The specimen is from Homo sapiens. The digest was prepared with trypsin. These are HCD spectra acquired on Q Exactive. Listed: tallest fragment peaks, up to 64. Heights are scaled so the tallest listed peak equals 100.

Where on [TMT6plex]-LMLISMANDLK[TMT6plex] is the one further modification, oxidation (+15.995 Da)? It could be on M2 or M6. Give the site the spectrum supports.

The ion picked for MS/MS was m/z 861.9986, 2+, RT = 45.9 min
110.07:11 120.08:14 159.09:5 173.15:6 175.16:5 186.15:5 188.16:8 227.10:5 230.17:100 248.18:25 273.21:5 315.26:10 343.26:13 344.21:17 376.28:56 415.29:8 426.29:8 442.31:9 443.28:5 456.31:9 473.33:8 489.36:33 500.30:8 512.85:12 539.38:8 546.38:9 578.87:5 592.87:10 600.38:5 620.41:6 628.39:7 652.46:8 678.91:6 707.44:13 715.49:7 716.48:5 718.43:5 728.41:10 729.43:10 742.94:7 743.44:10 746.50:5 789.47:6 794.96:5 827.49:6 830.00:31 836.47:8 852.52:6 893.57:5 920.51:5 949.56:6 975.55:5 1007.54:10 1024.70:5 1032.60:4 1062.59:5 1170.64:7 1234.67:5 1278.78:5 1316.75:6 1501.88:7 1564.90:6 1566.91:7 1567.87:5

The ion evidence from y6+ at 920.51 and y7+ at 1007.54 matches a modified M2 and not a modification on M6. M2 bears the modification, and the peptide is [TMT6plex]-LM[Oxidation]LISMANDLK[TMT6plex].

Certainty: near certain
Fragment ions: 230.17 is whole tag, 315.26 is a1+, 343.26 is b1+, 376.28 is y1+, 426.29 is b2-CH4SO+, 489.36 is y2+, 539.38 is b3-CH4SO+, 652.46 is b4-CH4SO+, 718.43 is y4+, 789.47 is y5+, 830.00 is p-CH4SO++, 920.51 is y6+, 1007.54 is y7+, 1170.64 is b9-CH4SO+, 1316.75 is y10-CH4SO+
Apparently also in the isolation window: [TMT6plex]-AGK[TMT6plex]PVIC[Carbamidomethyl]ATQM[Oxidation]LESMIK[TMT6plex] (3+), giving 620.41 is y3+, 707.44 is y4+, 715.49 is b3+, 836.47 is y5+, 949.56 is y6+, 1024.70 is b6+